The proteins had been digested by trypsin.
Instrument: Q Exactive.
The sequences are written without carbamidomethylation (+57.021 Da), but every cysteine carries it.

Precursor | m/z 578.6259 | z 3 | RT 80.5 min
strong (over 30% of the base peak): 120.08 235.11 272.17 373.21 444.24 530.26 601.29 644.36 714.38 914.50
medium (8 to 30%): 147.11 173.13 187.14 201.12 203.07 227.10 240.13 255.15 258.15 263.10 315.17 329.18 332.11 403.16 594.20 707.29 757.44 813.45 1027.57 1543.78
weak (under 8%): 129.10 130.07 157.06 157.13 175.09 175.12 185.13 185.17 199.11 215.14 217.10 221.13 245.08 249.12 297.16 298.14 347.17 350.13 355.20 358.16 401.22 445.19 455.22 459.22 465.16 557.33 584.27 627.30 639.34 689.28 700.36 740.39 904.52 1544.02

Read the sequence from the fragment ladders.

Precursor: m/z 578.6259; charge: 3+; neutral mass: 1732.856 Da.

y fragments, read from the C-terminus, starting with one water and one proton (19.018):
y1 175.12: +156.10 = R
y2 272.17: +97.05 = P
y3 401.22: +129.05 = E
y4 530.26: +129.04 = E
y5 601.29: +71.03 = A
y6 714.38: +113.09 = L/I
y7 813.45: +99.07 = V
y8 914.50: +101.05 = T
y9 1027.57: +113.07 = L/I
Final y -> MH+: 706.29 = a gap (residues unknown)

b series read N-terminus first; origin at a proton (1.007):
b2 263.10: +262.09 = tentatively D + F, or M + M, order unknown
b3 350.13: +87.03 = S
b4 465.16: +115.03 = D
b5 594.20: +129.04 = E
b6 707.29: +113.09 = L/I

Together the steps give (262.09 Da)SDELLTVLAEEPR, with each open stretch written as its mass. I and L are not distinguished.

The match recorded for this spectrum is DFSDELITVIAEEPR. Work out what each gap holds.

262.09 Da is DF, whose residues add up to 262.095.
Whole peptide: calculated 1732.852 Da, measured 1732.856.

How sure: 99%
What each peak is: 175.12 y1, 272.17 y2, 401.22 y3, 530.26 y4, 601.29 y5, 714.38 y6, 813.45 y7, 914.50 y8, 1027.57 y9, 263.10 b2, 350.13 b3, 465.16 b4, 594.20 b5, 707.29 b6, 255.15 y2-NH3, 584.27 y5-NH3, 689.28 b6-H2O, 235.11 a2, 157.13 int(IA-CO), 173.13 int(TV-CO), 185.13 int(IA), 187.14 int(IT-CO), 199.11 int(EP-CO), 201.12 int(TV), 203.07 int(SD), 215.14 int(IT), 227.10 int(EP), 245.08 int(DE), 332.11 int(SDE), 358.16 int(DEL), 445.19 int(SDEL), 120.08 immonium F
Likely interfering peptide: NSIAGTLATFLSIAPEK, charge 3, m/z 578.32; its peaks: 147.11 y1, 315.17 b3, 373.21 y3, 444.24 y4, 557.33 y5, 644.36 y6, 757.44 y7, 904.52 y8